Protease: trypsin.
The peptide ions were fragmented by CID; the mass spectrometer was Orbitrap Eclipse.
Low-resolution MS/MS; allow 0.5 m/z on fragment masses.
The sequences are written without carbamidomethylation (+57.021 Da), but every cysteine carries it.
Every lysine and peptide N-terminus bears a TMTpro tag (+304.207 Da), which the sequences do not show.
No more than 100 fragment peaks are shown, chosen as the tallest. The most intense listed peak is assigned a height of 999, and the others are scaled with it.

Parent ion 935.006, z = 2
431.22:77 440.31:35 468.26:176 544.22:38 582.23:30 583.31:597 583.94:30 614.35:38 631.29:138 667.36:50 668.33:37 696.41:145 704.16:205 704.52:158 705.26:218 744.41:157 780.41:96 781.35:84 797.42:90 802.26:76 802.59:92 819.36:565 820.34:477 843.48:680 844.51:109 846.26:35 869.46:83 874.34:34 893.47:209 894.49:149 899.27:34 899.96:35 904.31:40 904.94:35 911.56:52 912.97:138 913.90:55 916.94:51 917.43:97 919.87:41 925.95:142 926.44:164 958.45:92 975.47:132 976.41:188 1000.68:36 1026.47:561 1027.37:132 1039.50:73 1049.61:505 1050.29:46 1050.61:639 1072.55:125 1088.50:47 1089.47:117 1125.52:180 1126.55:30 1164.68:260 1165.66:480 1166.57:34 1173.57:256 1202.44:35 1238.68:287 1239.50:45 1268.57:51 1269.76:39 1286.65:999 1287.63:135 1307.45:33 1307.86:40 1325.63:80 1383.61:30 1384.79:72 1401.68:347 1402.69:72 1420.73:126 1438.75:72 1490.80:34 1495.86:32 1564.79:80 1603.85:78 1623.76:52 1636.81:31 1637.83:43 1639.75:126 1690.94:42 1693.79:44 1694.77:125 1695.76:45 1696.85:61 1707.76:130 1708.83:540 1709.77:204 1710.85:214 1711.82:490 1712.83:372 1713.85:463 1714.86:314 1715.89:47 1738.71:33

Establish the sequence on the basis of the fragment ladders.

For the precursor at m/z 935.006 in charge state 2+, the neutral mass is 1867.997 Da.

The y ladder begins at 19.018 (water plus a proton) and is read from the C-terminus:
y ion 431.22: +412.20 = a gap of unknown composition
y ion 544.22: +113.00 = L/I
y ion 631.29: +87.07 = S
y ion 744.41: +113.12 = L/I
y ion 843.48: +99.07 = V
y ion 958.45: +114.97 = D
y ion 1072.55: +114.10 = N
y ion 1173.57: +101.02 = T
y ion 1286.65: +113.08 = L/I
y ion 1401.68: +115.03 = D
Gap from the last y ion to MH+: 467.32 = Y with the terminal +304.21

b series (read from the N-terminus; start 1.007, a proton):
b1 468.26: +467.25 = Y with the terminal +304.21
b2 583.31: +115.05 = D
b3 696.41: +113.10 = L/I
b4 797.42: +101.01 = T
b5 911.56: +114.14 = N
b6 1026.47: +114.91 = D
b7 1125.52: +99.05 = V
b8 1238.68: +113.16 = L/I
b9 1325.63: +86.95 = S
b10 1438.75: +113.12 = L/I
b11 1495.86: +57.11 = G
b12 1623.76: +127.90 = Q
b13 1694.77: +71.01 = A
From the last b ion up to MH+ less water: 156.22 = R

The match is YDLTNDVLSLGQAR (calculated mass 1867.996 Da). Caveat: nothing in these steps tells L from I.

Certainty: 99%
Peak annotations:
mz,ion
1286.65,y12
843.48,y8
583.31,b2
1026.47,b6
1401.68,y13
1238.68,b8
1173.57,y11
893.47,b5-H2O
1125.52,b7
468.26,b1
744.41,y7
696.41,b3
925.95,p-H2O++
631.29,y6
1287.63,y12 isotope
1027.37,b6 isotope
1420.73,b10-H2O
1072.55,y10
1694.77,b13
844.51,y8 isotope
780.41,b4-NH3
958.45,y9
797.42,b4
1325.63,b9
431.22,y4
1438.75,b10
1402.69,y13 isotope
911.56,b5
1623.76,b12
1268.57,y12-H2O
1239.50,b8 isotope
1695.76,b13 isotope
1269.76,y12-H2O isotope
544.22,y5
614.35,y6-NH3
440.31,a1
1495.86,b11
1383.61,y13-H2O
1126.55,b7 isotope